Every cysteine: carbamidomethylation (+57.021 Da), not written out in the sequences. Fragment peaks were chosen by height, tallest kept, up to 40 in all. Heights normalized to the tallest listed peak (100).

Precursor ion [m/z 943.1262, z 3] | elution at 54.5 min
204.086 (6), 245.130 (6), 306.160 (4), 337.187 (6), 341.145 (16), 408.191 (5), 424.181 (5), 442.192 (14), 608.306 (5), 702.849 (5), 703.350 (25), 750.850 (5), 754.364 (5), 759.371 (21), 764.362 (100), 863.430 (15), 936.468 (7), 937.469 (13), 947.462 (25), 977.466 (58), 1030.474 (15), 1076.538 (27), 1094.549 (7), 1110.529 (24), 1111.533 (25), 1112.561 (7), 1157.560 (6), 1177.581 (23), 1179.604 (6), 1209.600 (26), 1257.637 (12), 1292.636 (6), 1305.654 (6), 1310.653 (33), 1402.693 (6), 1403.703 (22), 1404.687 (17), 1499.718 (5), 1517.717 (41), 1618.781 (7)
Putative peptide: KNTIDMPFYVTPDQTVNVPMMVMR
Probability: 0.99
Chemical formula: C124H199N31O36S4
Precursor error: -0.3 ppm
Cleavages seen: 12 of 23
Protein match: Serpin domain-containing protein (NEZAVI_LOCUS7016, A0A9P0H7T5)
Residues: 212-235
Protein's organism: Nezara viridula
Stretches of unproven order: K1-M6, P7-F8, P12-D13, P19-V22, M23-R24
Ions assigned:
| m/z | ion |
|---|---|
| 245.130 | int(PF) |
| 306.160 | y2 |
| 341.145 | int(PDQ) |
| 408.191 | int(PFY) |
| 442.192 | int(TPDQ) |
| 608.306 | int(PFYVT) |
| 703.350 | b6 |
| 750.850 | y13-17^2 |
| 759.371 | y13^2 |
| 764.362 | y6 |
| 863.430 | y7 |
| 937.469 | parent-17^3 |
| 947.462 | b8 |
| 977.466 | y8 |
| 1076.538 | y9 |
| 1110.529 | b9 |
| 1111.533 | b9 13C |
| 1177.581 | y10 |
| 1209.600 | b10 |
| 1292.636 | b11-18 |
| 1305.654 | y11 |
| 1310.653 | b11 |
| 1499.718 | y13-18 |
| 1517.717 | y13 |
| 1618.781 | y14 |

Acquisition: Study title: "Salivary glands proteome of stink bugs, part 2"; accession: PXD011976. The analysed material came from Nezara viridula. Conditions of this sample: material: salivary glands; sex and stage: mature female; extract: soluble protein extract, trypsin digest. Digestion protease: trypsin. Data were collected on Q Exactive Plus.